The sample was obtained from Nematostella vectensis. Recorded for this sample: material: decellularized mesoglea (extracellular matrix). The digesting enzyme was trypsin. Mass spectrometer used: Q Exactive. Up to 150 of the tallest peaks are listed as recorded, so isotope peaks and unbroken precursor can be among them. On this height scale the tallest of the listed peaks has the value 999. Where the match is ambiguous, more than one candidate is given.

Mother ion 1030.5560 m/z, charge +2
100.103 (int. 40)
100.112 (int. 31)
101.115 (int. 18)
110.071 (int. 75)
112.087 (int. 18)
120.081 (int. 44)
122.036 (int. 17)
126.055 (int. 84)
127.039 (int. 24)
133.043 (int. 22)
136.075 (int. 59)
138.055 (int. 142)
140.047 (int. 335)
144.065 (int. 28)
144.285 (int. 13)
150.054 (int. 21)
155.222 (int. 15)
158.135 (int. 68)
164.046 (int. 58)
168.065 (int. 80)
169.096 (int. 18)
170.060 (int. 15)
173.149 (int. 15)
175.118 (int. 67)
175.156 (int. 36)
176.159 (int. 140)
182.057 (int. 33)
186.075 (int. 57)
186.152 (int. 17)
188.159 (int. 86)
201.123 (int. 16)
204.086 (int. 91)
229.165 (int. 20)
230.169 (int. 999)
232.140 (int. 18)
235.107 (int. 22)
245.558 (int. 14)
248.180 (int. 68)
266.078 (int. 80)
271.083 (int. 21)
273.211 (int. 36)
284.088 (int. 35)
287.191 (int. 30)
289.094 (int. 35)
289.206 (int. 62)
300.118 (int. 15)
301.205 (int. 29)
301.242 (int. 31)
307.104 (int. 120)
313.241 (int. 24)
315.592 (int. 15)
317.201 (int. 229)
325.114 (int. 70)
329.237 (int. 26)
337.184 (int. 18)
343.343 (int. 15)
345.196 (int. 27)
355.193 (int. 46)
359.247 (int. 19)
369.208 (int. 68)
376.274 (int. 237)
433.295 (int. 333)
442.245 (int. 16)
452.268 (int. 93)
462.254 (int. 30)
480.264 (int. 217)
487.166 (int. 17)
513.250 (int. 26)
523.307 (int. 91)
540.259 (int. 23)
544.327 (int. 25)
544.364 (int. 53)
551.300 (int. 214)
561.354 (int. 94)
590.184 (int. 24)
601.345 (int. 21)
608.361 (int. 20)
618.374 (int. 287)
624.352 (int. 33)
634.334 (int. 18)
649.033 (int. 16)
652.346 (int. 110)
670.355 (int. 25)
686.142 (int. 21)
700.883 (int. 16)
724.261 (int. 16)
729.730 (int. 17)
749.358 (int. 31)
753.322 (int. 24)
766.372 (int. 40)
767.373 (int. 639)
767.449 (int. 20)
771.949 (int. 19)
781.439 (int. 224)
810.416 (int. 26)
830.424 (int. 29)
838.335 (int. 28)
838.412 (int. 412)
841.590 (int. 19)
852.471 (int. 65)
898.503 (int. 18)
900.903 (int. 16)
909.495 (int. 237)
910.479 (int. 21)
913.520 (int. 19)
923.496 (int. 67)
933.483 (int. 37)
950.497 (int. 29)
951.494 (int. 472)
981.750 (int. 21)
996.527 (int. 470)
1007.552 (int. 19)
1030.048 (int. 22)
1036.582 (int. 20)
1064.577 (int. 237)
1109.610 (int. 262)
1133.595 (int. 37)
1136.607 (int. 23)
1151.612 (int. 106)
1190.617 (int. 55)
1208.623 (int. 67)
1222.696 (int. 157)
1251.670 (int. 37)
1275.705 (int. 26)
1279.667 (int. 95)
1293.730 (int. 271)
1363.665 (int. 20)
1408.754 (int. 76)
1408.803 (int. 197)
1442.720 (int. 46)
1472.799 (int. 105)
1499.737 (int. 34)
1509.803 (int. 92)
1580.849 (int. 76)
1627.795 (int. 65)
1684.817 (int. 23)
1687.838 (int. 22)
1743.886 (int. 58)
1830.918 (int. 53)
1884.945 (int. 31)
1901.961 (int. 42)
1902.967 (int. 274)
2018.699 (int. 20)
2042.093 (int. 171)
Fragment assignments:
- y1, 376.274
- y2, 433.295
- y3, 561.354
- y4, 618.374
- y5, 781.439
- y6, 852.471
- y7, 909.495
- y8, 996.527
- y9, 1109.610
- y10, 1222.696
- y11, 1293.730
- y12, 1408.754
- y13, 1509.803
- y14, 1580.849
- b1, 317.201
- b2, 480.264
- b3, 551.300
- b4, 652.346
- b5, 767.373
- b6, 838.412
- b7, 951.494
- b8, 1064.577
- b9, 1151.612
- b10, 1208.623
- b11, 1279.667
- b12, 1442.720
- b13, 1499.737
- b14, 1627.795
- b15, 1684.817
- y1-NH3, 359.247
- y3-NH3, 544.327
- y4-NH3, 601.345
- b2-H2O, 462.254
- b4-H2O, 634.334
- b5-H2O, 749.358
- b7-H2O, 933.483
- b9-H2O, 1133.595
- b10-H2O, 1190.617
- a1, 289.206
- a2, 452.268
- a3, 523.307
- a4, 624.352
- a6, 810.416
- a7, 923.496
- a8, 1036.582
- a11, 1251.670
- int. LS, 201.123
- int. YA, 235.107
- imm Y, 136.075
- cleaved tag, 230.169
Best candidate: (tmt)-SYATDALLSGAYGQGK(tmt)
P(correct): 99%
PTMs: a TMT 6/10/11-plex tag on the N-terminus and a TMT 6/10/11-plex tag on K16
Calculated monoisotopic mass: 2059.0992 Da
Share of listed intensity explained: 64%
Bond coverage: 15 of 15
Organism: Nematostella vectensis
Precursor neutral mass: 2059.097 Da
Specificity: one end was not made by the enzyme
Order not shown by the fragments: none